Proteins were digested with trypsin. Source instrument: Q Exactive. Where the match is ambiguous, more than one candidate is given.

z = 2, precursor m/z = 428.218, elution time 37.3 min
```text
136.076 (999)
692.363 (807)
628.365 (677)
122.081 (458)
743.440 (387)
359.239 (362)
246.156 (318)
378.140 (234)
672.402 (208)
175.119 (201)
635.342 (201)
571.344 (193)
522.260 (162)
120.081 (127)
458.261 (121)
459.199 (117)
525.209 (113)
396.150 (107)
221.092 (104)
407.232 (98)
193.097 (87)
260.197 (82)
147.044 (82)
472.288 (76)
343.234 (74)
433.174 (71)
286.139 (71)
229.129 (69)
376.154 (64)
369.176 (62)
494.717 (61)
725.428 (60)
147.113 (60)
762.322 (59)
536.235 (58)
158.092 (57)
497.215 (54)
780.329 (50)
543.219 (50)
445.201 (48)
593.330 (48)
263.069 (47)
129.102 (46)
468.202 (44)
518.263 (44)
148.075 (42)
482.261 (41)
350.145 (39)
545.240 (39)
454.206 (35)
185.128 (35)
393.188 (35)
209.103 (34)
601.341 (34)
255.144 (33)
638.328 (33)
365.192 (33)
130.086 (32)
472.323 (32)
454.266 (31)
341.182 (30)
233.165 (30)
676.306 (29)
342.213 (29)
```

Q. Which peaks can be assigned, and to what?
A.
m/z 147.113: y_1
m/z 260.197: y_2
m/z 407.232: y_3
m/z 522.260: y_4
m/z 635.342: y_5
m/z 692.363: y_6
m/z 221.092: b_2
m/z 129.102: y_1-H2O
m/z 130.086: y_1-NH3
m/z 343.234: y_3-CH4SO
m/z 458.261: y_4-CH4SO
m/z 571.344: y_5-CH4SO
m/z 628.365: y_6-CH4SO
m/z 193.097: a_2
m/z 286.139: internal GLD
m/z 376.154: internal LDM[+15.9949]
m/z 433.174: internal GLDM[+15.9949]
m/z 136.076: imm. Y

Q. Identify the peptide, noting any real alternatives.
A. YGLDM[+15.9949]LK (99%)

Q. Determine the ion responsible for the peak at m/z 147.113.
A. Assignment for m/z 147.113: y_1, i.e. the last residue (K), charge 1+.

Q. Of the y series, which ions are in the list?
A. y1, y2, y3, y4, y5 and y6.

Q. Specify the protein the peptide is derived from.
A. Probable manganese-dependent inorganic pyrophosphatase (ppaC, P65752), residues 180 to 186.

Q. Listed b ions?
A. b2.